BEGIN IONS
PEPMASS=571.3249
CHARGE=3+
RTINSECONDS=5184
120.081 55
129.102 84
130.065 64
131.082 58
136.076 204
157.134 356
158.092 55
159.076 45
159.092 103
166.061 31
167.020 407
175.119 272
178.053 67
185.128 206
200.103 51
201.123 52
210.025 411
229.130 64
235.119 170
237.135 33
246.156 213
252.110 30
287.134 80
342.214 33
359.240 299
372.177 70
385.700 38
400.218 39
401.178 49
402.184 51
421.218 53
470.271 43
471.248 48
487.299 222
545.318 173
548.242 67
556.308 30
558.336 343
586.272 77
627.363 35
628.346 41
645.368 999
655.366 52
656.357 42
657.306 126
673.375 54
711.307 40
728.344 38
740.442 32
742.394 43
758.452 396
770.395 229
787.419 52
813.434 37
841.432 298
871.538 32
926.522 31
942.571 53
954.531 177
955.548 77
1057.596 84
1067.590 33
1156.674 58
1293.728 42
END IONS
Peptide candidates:
1) LAPHHVDALLSAQIAR - very high, 99%
PTMs: none | Chemical formula: C76H126N24O21 | Calculated mass: 1710.9529 Da | Mass error: -0.0 ppm | Bonds covered: 13 of 15 | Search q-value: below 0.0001 | Protein match: Uncharacterized protein (LtaPh_1504100, A0A640KC04) | Protein's organism: Leishmania tarentolae | Observed mass: 1710.953 Da | Stretches of unproven order: L1-A2, P3-H4
Explained peaks:
131.08: int. SA-CO
157.13: a(2)
158.09: y(1)-NH3
159.08: int. SA
175.12: y(1)
185.13: b(2)
200.10: int. AQ
201.12: int. LS
229.13: y(2)-NH3
235.12: int. PH
237.14: int. HV
246.16: y(2)
287.13: int. SAQ
342.21: y(3)-NH3
359.24: y(3)
372.18: int. PHH
385.70: b(7)^2
400.22: int. LSAQ
421.22: b(8)^2
470.27: y(4)-NH3
471.25: int. PHHV
487.30: y(4)
558.34: y(5)
586.27: int. PHHVD
627.36: y(6)-H2O
628.35: y(6)-NH3
645.37: y(6)
655.37: b(6)
657.31: int. PHHVDA
740.44: y(7)-H2O
758.45: y(7)
770.40: b(7)
813.43: a(8)
841.43: b(8)
871.54: y(8)
942.57: y(9)
1057.60: y(10)
1067.59: b(10)
1156.67: y(11)
1293.73: y(12)
Probably co-isolated: ERDFYQDHTYHNQWIAR/4 at m/z 570.51, with b(3) 401.18, y(4) 545.32, b(4) 548.24, y(5) 673.38, b(5) 711.31, y(6) 787.42

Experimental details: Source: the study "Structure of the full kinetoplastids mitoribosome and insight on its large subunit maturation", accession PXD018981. The study's record names Leishmania tarentolae and Trypanosoma cruzi cruzi. Enzyme used for proteolysis: trypsin. For these measurements the instrument was Q Exactive.